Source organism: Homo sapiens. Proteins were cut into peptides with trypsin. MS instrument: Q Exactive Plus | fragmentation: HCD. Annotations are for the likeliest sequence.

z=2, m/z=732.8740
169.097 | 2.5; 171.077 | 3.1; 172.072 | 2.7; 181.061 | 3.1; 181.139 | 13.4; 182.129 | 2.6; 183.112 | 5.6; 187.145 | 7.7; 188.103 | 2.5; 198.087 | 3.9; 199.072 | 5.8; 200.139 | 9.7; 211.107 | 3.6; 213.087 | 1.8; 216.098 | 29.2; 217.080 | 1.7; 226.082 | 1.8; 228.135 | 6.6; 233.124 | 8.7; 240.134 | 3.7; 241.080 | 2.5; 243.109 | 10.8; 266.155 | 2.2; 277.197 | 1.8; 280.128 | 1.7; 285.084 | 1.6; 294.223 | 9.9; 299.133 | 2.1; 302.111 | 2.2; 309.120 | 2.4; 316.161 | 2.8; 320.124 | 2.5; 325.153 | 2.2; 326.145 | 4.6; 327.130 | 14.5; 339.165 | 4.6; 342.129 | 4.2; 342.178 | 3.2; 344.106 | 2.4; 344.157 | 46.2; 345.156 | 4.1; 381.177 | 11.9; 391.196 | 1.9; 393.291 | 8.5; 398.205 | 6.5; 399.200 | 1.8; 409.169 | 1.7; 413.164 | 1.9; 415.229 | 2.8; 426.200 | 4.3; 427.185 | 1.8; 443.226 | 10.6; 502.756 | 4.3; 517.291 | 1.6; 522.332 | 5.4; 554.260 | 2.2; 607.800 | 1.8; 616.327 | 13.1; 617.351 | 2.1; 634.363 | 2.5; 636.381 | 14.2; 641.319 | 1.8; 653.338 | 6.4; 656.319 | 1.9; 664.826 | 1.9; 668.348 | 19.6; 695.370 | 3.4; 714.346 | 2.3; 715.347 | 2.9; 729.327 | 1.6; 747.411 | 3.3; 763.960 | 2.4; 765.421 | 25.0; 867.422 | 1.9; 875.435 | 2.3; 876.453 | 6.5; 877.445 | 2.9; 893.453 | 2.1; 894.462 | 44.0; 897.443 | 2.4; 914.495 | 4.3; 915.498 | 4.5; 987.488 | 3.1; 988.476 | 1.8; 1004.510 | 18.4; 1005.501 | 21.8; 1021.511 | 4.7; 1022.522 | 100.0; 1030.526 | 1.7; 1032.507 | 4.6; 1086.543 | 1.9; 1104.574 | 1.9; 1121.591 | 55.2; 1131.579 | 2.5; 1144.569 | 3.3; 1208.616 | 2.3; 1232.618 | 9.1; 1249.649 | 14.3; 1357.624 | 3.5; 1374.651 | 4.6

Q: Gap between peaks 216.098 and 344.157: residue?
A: The gap is 128.059, which matches glutamine (Q), residue mass 128.059.

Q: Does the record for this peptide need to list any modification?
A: Yes. Modification entry: a heavy SILAC label on R12.

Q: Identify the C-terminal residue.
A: Arginine, R.

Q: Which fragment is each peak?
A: 181.139 -> y_1 +R(+6.02) | 294.223 -> y_2 +L | 393.291 -> y_3 +V | 522.332 -> y_4 +E | 636.381 -> y_5 +N | 765.421 -> y_6 +E | 894.462 -> y_7 +E | 1022.522 -> y_8 +Q | 1121.591 -> y_9 +V | 1249.649 -> y_10 +Q | 216.098 -> b_2 +TN | 344.157 -> b_3 +Q | 443.226 -> b_4 +V | 277.197 -> y_2-NH3 | 747.411 -> y_6-H2O | 876.453 -> y_7-H2O | 877.445 -> y_7-NH3 | 1004.510 -> y_8-H2O | 1005.501 -> y_8-NH3 | 502.756 -> y_8-H2O(2+) | 1104.574 -> y_9-NH3 | 1232.618 -> y_10-NH3 | 616.327 -> y_10-H2O(2+) | 198.087 -> b_2-H2O | 199.072 -> b_2-NH3 | 326.145 -> b_3-H2O | 327.130 -> b_3-NH3 | 426.200 -> b_4-NH3 | 554.260 -> b_5-NH3 | 188.103 -> a_2 | 316.161 -> a_3 | 415.229 -> a_4 | 200.139 -> QV-CO internal | 228.135 -> QV internal | 243.109 -> NQ internal | 342.178 -> NQV internal

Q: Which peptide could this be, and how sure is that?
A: TNQVQEENEVLR(+6.02)
Confidence: 99%

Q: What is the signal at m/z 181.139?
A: The identity of the m/z 181.139 peak is y_1: the last residue (R), charge 1+.

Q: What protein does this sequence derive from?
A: WD repeat-containing protein 91 (WDR91, A4D1P6), residues 185 to 196.